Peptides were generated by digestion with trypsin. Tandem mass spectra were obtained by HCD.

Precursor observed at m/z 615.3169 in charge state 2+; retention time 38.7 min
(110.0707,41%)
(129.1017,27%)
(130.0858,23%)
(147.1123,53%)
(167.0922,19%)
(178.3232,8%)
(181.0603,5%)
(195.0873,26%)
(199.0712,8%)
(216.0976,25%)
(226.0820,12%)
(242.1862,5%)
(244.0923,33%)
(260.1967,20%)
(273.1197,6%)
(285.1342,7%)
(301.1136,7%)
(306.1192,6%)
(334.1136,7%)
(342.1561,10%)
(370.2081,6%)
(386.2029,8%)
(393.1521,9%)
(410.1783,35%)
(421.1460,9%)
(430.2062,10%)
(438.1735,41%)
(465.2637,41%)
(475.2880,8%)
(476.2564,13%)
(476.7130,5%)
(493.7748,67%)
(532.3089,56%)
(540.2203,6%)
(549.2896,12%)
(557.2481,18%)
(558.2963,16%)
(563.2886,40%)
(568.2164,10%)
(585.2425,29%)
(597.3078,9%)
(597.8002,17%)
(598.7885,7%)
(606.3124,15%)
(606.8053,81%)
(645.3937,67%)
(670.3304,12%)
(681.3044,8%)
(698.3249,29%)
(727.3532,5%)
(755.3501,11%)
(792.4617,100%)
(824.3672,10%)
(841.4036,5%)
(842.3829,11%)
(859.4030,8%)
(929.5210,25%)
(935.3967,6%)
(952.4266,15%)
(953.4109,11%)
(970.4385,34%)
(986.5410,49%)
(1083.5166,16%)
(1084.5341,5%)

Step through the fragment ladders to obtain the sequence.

Precursor: m/z 615.3169; charge: 2+; neutral mass: 1228.619 Da.

y series read C-terminus first; origin at water plus a proton (19.018):
y1 147.1123: +128.0945 = K
y2 260.1967: +113.0844 = L/I
y4 475.2880: +215.0913 = possibly N + T, or Q + S (order not shown)
y5 532.3089: +57.0209 = G
y6 645.3937: +113.0848 = L/I
y7 792.4617: +147.0680 = F
y8 929.5210: +137.0593 = H
y9 986.5410: +57.0200 = G
The last y ion falls 243.09 short of MH+, which corresponds to possibly D + Q, or E + N, or G + W (order not shown)

b series, N-terminal end first, starting from the mass of a proton (1.007):
b2 244.0923: +243.0850 = possibly D + Q, or E + N, or G + W (order not shown)
b3 301.1136: +57.0213 = G
b4 438.1735: +137.0599 = H
b5 585.2425: +147.0690 = F
b6 698.3249: +113.0824 = L/I
b7 755.3501: +57.0252 = G
b8 842.3829: +87.0328 = S
b9 970.4385: +128.0556 = Q
b10 1083.5166: +113.0781 = L/I
From the last b ion to the whole peptide (MH+ - H2O): 128.10 = K

Partial sequence: [243.0850]GHFLGSQLK. L stands for leucine or isoleucine, which have the same mass.

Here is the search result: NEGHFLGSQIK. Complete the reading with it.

- NE: calculated 243.086, observed 243.0850
Total: 1228.620 Da calculated, 1228.619 Da from the precursor.

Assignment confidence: 99%
Fragment matches: [(110.0707, "immonium H"), (129.1017, "y1-H2O"), (130.0858, "y1-NH3"), (147.1123, "y1"), (167.0922, "internal-GH-CO"), (195.0873, "internal-GH"), (216.0976, "a2"), (226.0820, "b2-H2O"), (242.1862, "y2-H2O"), (244.0923, "b2"), (260.1967, "y2"), (273.1197, "a3"), (285.1342, "internal-HF"), (301.1136, "b3"), (342.1561, "internal-GHF"), (386.2029, "internal-LGSQ"), (410.1783, "a4"), (421.1460, "b4-NH3"), (438.1735, "b4"), (465.2637, "y8^2"), (475.2880, "y4"), (476.7130, "b9-H2O^2"), (493.7748, "y9^2"), (532.3089, "y5"), (549.2896, "y10-H2O^2"), (557.2481, "a5"), (558.2963, "y10^2"), (568.2164, "b5-NH3"), (585.2425, "b5"), (606.3124, "parent-H2O^2"), (606.8053, "parent-NH3^2"), (645.3937, "y6"), (670.3304, "a6"), (681.3044, "b6-NH3"), (698.3249, "b6"), (727.3532, "a7"), (755.3501, "b7"), (792.4617, "y7"), (824.3672, "b8-H2O"), (842.3829, "b8"), (929.5210, "y8"), (952.4266, "b9-H2O"), (953.4109, "b9-NH3"), (970.4385, "b9"), (986.5410, "y9"), (1083.5166, "b10")]